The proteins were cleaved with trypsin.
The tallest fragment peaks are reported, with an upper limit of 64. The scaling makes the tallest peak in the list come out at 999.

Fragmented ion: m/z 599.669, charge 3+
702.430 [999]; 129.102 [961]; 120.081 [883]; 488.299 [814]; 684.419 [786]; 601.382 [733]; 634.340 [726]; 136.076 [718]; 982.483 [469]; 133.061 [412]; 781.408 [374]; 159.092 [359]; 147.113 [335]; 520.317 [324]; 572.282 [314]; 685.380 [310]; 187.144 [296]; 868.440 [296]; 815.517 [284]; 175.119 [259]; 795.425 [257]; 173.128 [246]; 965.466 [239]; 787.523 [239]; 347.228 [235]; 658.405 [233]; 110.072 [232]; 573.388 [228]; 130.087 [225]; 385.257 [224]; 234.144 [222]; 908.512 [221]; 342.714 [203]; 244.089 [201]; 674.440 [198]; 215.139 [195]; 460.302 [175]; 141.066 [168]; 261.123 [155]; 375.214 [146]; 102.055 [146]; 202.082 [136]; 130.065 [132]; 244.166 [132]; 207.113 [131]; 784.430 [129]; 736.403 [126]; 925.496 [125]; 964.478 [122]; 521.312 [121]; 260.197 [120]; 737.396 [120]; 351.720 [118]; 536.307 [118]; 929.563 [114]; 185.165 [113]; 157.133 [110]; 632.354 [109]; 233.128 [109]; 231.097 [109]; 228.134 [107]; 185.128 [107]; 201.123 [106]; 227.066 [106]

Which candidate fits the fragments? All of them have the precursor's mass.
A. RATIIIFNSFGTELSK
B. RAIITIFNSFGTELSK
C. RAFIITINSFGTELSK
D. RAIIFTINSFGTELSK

Select C (RAFIITINSFGTELSK).

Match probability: 99%
Annotation: 702.430 [b6], 129.102 [y1-H2O], 120.081 [immonium F], 488.299 [b4], 684.419 [b6-H2O], 601.382 [b5], 634.340 [y6], 982.483 [y9], 781.408 [y7], 147.113 [y1], 187.144 [int. IT-CO], 868.440 [y8], 815.517 [b7], 173.128 [int. LS-CO], 965.466 [y9-NH3], 787.523 [a7], 347.228 [y3], 573.388 [a5], 130.087 [y1-NH3], 234.144 [y2], 342.714 [b6-H2O²⁺], 215.139 [int. IT], 460.302 [a4], 375.214 [b3], 102.055 [immonium E], 202.082 [int. NS], 964.478 [y9-H2O], 351.720 [b6²⁺], 929.563 [b8], 231.097 [int. TE], 228.134 [int. IN], 201.123 [int. LS]